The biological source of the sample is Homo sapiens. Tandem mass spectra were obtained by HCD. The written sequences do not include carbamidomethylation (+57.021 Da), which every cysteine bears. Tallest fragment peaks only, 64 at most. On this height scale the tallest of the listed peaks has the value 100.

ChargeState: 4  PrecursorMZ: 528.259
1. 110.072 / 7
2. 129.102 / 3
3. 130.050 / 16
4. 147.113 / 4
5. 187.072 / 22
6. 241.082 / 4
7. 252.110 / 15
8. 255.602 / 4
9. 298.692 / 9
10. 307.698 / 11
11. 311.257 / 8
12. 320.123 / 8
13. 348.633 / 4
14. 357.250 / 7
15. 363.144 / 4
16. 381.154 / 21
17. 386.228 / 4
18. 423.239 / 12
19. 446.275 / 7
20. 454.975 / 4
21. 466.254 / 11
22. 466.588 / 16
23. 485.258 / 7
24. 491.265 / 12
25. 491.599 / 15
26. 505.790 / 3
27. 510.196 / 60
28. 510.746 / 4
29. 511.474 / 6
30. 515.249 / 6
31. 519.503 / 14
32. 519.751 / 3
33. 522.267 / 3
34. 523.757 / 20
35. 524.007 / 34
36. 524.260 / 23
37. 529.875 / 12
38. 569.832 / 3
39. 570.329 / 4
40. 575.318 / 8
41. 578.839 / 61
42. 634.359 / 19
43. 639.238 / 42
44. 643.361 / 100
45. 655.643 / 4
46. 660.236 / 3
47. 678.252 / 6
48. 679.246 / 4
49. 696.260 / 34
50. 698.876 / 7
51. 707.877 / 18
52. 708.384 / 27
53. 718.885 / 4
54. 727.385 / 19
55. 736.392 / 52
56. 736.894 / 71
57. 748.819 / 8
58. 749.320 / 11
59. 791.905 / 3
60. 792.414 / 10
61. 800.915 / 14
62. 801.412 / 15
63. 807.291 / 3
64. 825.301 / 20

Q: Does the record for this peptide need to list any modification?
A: None.

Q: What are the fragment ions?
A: 110.07 [imm(H)], 129.10 [y1-H2O+], 147.11 [y1+], 187.07 [internal EG], 252.11 [b2+], 255.60 [b4++], 298.69 [y5-H2O++], 307.70 [y5++], 320.12 [b5++], 348.63 [b6++], 357.25 [y3+], 363.14 [b3-H2O+], 381.15 [b3+], 386.23 [y10+++], 491.27 [y13+++], 491.60 [y13+++ isotope], 510.20 [b4+], 523.76 [p-H2O++++], 524.01 [p-H2O++++ isotope], 524.26 [p-H2O++++ 2nd isotope], 569.83 [y10-H2O++], 570.33 [y10-NH3++], 578.84 [y10++], 634.36 [y11-H2O++], 639.24 [b5+], 643.36 [y11++], 678.25 [b6-H2O+], 696.26 [b6+], 698.88 [y12-H2O++], 707.88 [y12++], 708.38 [y12++ isotope], 727.39 [y13-H2O++], 736.39 [y13++], 736.89 [y13++ isotope], 748.82 [b13++], 749.32 [b13++ isotope], 791.91 [y14-H2O++], 800.92 [y14++], 801.41 [y14++ isotope], 807.29 [b7-H2O+], 825.30 [b7+]

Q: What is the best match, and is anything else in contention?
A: HNEEEGEETGLRDEKPIK
Assignment confidence: 0.99
Alternative assignments: none in contention

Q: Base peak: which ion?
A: It is y11++ at m/z 643.361: the last 11 residues (ETGLRDEKPIK), charge 2+.